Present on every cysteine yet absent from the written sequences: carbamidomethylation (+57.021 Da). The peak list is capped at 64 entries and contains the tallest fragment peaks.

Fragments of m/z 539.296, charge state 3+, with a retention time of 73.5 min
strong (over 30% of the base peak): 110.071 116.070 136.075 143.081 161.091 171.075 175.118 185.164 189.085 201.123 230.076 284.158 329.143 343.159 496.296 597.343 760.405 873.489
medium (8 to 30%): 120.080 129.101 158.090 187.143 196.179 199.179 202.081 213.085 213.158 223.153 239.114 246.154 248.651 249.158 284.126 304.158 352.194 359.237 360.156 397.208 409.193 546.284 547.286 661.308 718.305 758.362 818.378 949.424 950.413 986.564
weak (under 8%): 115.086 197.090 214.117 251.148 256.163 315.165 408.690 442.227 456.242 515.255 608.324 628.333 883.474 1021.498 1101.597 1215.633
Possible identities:
1. STLVNDILYTHLAR (confidence 0.99)
Mods: none | Chemical formula: C72H118N20O22 | Backbone bonds with an ion: 11 of 13 | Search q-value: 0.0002 | Protein: UvrABC system protein A (uvrA, Q9Z507) | Protein positions: 652-665 | Protein's organism: Streptomyces coelicolor | Precursor neutral mass: 1614.866 Da | Residues whose order the peaks leave open: S1-T2, L3-V4
Fragment matches: y1 +R = 175.118 | y2 +A = 246.154 | y3 +L = 359.237 | y4 +H = 496.296 | y4^2 = 248.651 | y5 +T = 597.343 | y6 +Y = 760.405 | y7 +L = 873.489 | y8 +I = 986.564 | y9 +D = 1101.597 | y10 +N = 1215.633 | y10^2 = 608.324 | b2 +ST = 189.085 | y1-NH3 = 158.090 | b2-H2O = 171.075 | b3-H2O = 284.158 | a2 = 161.091 | int(LV-CO) = 185.164 | int(ND-CO) = 202.081 | int(LV) = 213.158 | int(VN) = 214.117 | int(HL-CO) = 223.153 | int(ND) = 230.076 | int(TH) = 239.114 | int(HL) = 251.148 | int(VND) = 329.143 | int(NDI) = 343.159 | int(THL) = 352.194 | int(LVND) = 442.227 | int(NDIL) = 456.242 | int(LYTH) = 515.255 | H immonium = 110.071 | Y immonium = 136.075

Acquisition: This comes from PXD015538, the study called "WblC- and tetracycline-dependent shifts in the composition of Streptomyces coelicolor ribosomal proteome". This sample is of Streptomyces coelicolor A3(2) origin. Experimental condition: strain: A3(2); material: 70S ribosome fraction; genotype: wild type; treatment: untreated. Digestion: trypsin. Which instrument and fragmentation? Q Exactive and HCD.